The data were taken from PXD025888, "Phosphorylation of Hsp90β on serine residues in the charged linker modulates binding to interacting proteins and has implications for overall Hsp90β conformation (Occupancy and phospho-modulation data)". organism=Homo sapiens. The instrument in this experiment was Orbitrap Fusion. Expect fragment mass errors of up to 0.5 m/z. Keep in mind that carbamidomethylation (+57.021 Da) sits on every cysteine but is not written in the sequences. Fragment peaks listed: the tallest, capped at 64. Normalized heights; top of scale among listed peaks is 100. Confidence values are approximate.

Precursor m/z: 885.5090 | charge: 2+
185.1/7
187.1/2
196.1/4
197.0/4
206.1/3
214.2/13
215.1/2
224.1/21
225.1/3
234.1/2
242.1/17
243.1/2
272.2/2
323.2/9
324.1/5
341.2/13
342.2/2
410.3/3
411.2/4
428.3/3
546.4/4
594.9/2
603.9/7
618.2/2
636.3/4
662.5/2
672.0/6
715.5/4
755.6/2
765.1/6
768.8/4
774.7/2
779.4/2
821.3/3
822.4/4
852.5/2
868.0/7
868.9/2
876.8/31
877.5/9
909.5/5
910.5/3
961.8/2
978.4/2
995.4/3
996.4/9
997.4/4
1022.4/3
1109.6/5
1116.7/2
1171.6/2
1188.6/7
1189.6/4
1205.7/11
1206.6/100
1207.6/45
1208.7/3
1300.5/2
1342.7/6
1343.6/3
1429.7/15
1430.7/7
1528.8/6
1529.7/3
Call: QLVSK(+8)PLSSSVSNNK(+8)R(+10) (confidence 99%)
PTMs: a heavy SILAC label on K5, a heavy SILAC label on K15 and a heavy SILAC label on R16 | Elemental formula: C55[13C]18H130N16[15N]8O25 | Monoisotopic mass: 1769.0006 Da | Error: +1.6 ppm | Share of listed intensity explained: 81% | Bonds covered: 11 of 15 | Protein match: YTH domain-containing protein 1 (YTHDC1, Q96MU7) | Position in protein: 68-83 | Taxon: Homo sapiens | Precursor neutral mass: 1769.003 Da | Order not fixed by the main ion series: S10-V11, S12-K15
Assigned peaks: y1 185.1, a2 214.2, b2-18 224.1, b2 242.1, b3-18 323.2, b3 341.2, b4-18 410.3, b4-17 411.2, b4 428.3, y11^2 603.9, y5 636.3, y12^2 672.0, y13^2 715.5, y14^2 765.1, y15^2 821.3, y7 822.4, precursor-18^2 876.8, precursor-17^2 877.5, y8 909.5, y8 isotope 910.5, y9-18 978.4, y9 996.4, y9 isotope 997.4, y10 1109.6, b11-18 1116.7, y11-18 1188.6, y11 1206.6, y11 isotope 1207.6, y12 1342.7, y12 isotope 1343.6, y13 1429.7, y13 isotope 1430.7, y14 1528.8, y14 isotope 1529.7